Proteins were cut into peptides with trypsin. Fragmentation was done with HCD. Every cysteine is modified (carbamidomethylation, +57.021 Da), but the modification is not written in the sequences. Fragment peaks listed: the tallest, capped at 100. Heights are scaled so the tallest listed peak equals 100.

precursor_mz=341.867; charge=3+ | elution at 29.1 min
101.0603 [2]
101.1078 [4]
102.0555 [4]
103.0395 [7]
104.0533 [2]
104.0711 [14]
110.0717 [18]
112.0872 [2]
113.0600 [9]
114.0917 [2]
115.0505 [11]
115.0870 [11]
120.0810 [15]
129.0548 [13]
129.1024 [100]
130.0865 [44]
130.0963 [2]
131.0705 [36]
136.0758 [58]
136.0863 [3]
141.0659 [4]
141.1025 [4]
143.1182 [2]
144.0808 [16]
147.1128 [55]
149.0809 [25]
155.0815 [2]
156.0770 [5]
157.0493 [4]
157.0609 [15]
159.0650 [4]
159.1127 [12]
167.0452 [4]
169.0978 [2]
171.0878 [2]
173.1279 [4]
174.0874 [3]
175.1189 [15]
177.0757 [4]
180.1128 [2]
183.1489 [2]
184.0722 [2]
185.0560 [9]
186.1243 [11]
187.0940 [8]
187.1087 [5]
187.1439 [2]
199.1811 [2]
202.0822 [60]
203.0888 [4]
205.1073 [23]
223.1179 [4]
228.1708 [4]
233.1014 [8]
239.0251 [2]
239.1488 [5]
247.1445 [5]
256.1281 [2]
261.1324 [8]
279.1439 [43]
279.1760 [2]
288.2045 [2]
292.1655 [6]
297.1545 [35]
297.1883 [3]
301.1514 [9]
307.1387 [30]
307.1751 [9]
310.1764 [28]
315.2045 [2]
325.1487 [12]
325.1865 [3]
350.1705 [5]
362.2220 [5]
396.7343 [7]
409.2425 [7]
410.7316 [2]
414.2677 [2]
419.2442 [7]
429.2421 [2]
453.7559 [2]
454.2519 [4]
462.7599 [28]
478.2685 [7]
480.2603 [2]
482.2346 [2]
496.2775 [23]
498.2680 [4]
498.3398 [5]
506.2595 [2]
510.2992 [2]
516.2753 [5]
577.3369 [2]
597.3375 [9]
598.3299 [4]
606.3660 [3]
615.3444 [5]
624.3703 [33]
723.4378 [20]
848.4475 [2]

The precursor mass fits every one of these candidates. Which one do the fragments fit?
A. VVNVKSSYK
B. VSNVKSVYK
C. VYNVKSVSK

B, sequence VSNVKSVYK. b and y ions matched in the spectrum: 3 for A, 12 for B and 2 for C.

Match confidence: confident
Assigned peaks: 129.1024 is y1-H2O | 136.0758 is imm(Y) | 147.1128 is y1 | 130.0865 is y1-NH3 | 624.3703 is y5 | 462.7599 is y8++ | 310.1764 is y2 | 496.2775 is y4 | 723.4378 is y6 | 159.1127 is a2 | 301.1514 is b3 | 597.3375 is b6-H2O | 478.2685 is y4-H2O | 419.2442 is y7++ | 409.2425 is y3 | 292.1655 is y2-H2O | 615.3444 is b6 | 187.1087 is b2 | 362.2220 is y6++ | 350.1705 is SVY internal | 454.2519 is y8-NH3++ | 101.1078 is imm(K) | 606.3660 is y5-H2O | 410.7316 is y7-NH3++ | 414.2677 is VKSV internal | 169.0978 is b2-H2O | 315.2045 is VKS internal | 429.2421 is SNVK internal | 453.7559 is y8-H2O++ | 510.2992 is b5-H2O